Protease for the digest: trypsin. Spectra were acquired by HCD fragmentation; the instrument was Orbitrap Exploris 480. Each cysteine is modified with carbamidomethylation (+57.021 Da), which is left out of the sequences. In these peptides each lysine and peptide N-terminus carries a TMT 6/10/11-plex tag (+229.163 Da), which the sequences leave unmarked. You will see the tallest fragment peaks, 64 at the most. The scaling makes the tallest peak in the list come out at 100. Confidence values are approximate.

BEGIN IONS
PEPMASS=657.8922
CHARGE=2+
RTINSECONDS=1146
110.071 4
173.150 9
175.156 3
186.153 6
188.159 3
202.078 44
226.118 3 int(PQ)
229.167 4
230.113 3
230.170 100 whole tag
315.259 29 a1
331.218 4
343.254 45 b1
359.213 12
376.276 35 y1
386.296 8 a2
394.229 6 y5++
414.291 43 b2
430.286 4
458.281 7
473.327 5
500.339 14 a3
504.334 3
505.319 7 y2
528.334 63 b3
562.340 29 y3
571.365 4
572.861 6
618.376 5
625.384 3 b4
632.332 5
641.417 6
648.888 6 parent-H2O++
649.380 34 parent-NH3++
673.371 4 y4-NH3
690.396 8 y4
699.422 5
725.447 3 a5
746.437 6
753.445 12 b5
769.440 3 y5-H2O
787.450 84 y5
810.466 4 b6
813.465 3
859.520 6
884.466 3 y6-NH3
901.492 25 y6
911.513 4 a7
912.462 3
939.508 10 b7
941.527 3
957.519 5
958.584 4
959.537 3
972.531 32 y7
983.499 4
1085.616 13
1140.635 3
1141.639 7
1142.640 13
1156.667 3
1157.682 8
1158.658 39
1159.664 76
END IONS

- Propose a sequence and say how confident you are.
  LANPQGEK
Probability correct: 0.99

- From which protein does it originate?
  Class I SAM-dependent methyltransferase (EU348_08905, A0A411DLR3, Chryseobacterium indologenes), residues 13 to 20.